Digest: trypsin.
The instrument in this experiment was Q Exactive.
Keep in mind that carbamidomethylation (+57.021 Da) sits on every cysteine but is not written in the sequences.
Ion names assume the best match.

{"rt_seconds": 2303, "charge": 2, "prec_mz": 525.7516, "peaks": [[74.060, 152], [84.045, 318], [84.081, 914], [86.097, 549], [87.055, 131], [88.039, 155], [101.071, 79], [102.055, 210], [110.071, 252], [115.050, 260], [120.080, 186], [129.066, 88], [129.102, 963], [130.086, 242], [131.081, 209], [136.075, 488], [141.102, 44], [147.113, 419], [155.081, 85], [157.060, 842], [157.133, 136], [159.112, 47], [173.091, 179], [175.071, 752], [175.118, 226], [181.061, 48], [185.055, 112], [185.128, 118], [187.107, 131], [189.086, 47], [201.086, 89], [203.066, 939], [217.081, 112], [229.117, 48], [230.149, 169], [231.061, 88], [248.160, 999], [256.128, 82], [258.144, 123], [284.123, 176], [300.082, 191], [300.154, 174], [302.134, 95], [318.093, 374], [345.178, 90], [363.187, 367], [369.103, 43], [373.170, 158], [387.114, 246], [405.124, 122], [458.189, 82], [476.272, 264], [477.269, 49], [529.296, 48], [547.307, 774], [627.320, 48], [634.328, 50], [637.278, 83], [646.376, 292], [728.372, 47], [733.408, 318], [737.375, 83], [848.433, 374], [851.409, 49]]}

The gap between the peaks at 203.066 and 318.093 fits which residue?
Spacing 115.027 -> aspartate (D), residue mass 115.027.

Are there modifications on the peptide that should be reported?
No.

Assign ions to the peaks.
147.113 = y1 +K; 248.160 = y2 +T; 363.187 = y3 +D; 476.272 = y4 +L; 547.307 = y5 +A; 646.376 = y6 +V; 733.408 = y7 +S; 848.433 = y8 +D; 203.066 = b2 +SD; 318.093 = b3 +D; 405.124 = b4 +S; 129.102 = y1-H2O; 130.086 = y1-NH3; 230.149 = y2-H2O; 345.178 = y3-H2O; 529.296 = y5-H2O; 185.055 = b2-H2O; 300.082 = b3-H2O; 387.114 = b4-H2O; 175.071 = a2; 157.133 = int. AL-CO; 159.112 = int. SV-CO; 185.128 = int. AL; 187.107 = int. SV; 189.086 = int. DT-CO; 217.081 = int. DT; 229.117 = int. LD; 231.061 = int. DD; 258.144 = int. SVA; 284.123 = int. DSV-H2O; 300.154 = int. ALD; 302.134 = int. DSV; 373.170 = int. DSVA; 74.060 = imm. T; 84.081 = imm. K-NH3; 86.097 = imm. L/I; 88.039 = imm. D

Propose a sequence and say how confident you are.
  SDDSVALDTK | 99%

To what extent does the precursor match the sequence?
Theory gives m/z 525.7511; the error is then +0.9 ppm.

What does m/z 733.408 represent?
m/z 733.408 is y7: the last 7 residues (SVALDTK), charge 1+.